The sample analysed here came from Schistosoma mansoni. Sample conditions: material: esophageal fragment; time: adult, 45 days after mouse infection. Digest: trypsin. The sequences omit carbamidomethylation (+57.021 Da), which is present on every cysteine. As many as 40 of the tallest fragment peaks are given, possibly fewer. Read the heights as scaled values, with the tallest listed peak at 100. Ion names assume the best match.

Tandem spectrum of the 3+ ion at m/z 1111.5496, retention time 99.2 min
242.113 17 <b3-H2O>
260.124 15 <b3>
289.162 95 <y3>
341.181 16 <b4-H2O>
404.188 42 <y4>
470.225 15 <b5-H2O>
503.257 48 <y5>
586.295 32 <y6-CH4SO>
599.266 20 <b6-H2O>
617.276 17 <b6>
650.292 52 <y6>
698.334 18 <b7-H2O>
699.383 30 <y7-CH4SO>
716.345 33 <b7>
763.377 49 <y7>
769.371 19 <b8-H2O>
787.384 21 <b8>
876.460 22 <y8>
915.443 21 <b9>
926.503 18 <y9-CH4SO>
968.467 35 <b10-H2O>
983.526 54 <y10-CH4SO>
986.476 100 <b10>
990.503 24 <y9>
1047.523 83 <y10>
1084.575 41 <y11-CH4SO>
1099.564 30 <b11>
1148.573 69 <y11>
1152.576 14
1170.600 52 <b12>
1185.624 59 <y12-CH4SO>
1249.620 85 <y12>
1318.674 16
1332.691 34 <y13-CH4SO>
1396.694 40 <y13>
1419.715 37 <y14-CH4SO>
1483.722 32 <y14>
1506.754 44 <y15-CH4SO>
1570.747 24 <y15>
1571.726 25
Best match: TGTVEEVAQAIAFLSSSASSFTTGNLLM[+15.9949]VDGGR
Posterior probability: 0.99
Formula: C142H230N38O52S | Theoretical neutral mass: 3331.6242 Da | Error: +0.8 ppm | Bond coverage: 21 of 32 | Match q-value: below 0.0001 | Protein match: Putative tropinone reductase (G4VFX0) | Species: Schistosoma mansoni | Observed mass: 3331.627 Da | Residues the ladder does not order: T1-T3, V4-E6, F13-A18, G31-R33